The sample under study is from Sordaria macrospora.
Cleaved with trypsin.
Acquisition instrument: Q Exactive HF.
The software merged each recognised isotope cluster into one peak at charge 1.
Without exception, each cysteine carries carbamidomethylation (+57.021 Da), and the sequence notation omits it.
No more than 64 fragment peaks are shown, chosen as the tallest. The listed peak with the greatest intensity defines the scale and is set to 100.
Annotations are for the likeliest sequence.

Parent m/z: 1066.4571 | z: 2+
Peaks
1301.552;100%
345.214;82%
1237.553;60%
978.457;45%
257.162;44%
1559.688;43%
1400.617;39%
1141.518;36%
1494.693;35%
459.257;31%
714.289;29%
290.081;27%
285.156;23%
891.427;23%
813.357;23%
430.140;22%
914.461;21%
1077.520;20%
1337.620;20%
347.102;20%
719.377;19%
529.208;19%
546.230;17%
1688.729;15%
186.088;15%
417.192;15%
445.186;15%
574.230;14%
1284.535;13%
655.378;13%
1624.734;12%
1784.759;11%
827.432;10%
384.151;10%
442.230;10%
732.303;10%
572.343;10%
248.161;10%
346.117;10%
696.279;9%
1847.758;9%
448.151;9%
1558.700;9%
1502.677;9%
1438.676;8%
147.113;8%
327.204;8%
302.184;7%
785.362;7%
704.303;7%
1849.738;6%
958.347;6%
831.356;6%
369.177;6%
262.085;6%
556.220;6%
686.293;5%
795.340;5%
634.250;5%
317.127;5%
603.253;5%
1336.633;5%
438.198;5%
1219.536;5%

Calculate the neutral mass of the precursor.
2130.900 Da, from (m/z − 1.00728) × 2.

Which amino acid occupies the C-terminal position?
Lysine (K)

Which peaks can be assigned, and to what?
y11 1301.552 | y3 345.214 | y11-CH4SO 1237.553 | y9 978.457 | a4 257.162 | y12 1400.617 | y10 1141.518 | y14-CH4SO 1494.693 | y4 459.257 | b8-H2O 714.289 | internal CE 290.081 | b4 285.156 | y8 891.427 | b9-H2O 813.357 | y9-CH4SO 914.461 | y10-CH4SO 1077.520 | internal CEG 347.102 | y6 719.377 | b3 186.088 | a5 417.192 | b5 445.186 | b6 574.230 | y11-NH3 1284.535 | y6-CH4SO 655.378 | y8-CH4SO 827.432 | y4-NH3 442.230 | b8 732.303 | y5 572.343 | y2 248.161 | y16 1847.758 | internal CEGT 448.151 | y14 1558.700 | y1 147.113 | y3-H2O 327.204 | a8 704.303 | internal CE-CO 262.085 | b6-H2O 556.220 | internal GVC 317.127

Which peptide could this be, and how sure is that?
AGGVCEGTVCYSGDM[Oxidation]LNPTK (confident, 99%)

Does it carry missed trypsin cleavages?
Zero.